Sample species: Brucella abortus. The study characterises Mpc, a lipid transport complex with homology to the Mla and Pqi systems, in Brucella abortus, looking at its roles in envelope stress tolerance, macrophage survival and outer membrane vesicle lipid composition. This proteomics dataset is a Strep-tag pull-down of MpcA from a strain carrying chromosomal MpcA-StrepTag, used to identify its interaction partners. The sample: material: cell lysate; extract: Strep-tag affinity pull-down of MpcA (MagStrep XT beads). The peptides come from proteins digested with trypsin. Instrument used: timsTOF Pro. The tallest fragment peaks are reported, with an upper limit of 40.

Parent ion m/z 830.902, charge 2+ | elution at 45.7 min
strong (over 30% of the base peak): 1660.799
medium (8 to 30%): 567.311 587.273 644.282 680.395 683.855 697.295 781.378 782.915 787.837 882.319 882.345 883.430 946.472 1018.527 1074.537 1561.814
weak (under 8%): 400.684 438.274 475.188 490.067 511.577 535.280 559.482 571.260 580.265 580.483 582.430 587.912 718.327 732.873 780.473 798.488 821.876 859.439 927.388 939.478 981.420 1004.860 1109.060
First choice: LNETEGASYFNFLR (probable, 90%)
Modifications: none
Formula: C75H109N19O24
Monoisotopic mass: 1659.7893 Da
Intensity explained: 17%
Order not fixed by the main ion series: L1-E5, Y9-R14
Interpreted peaks: 587.27: b5, 644.28: b6, 821.88: prec-18^2, 859.44: y6, 946.47: y7, 1074.54: y9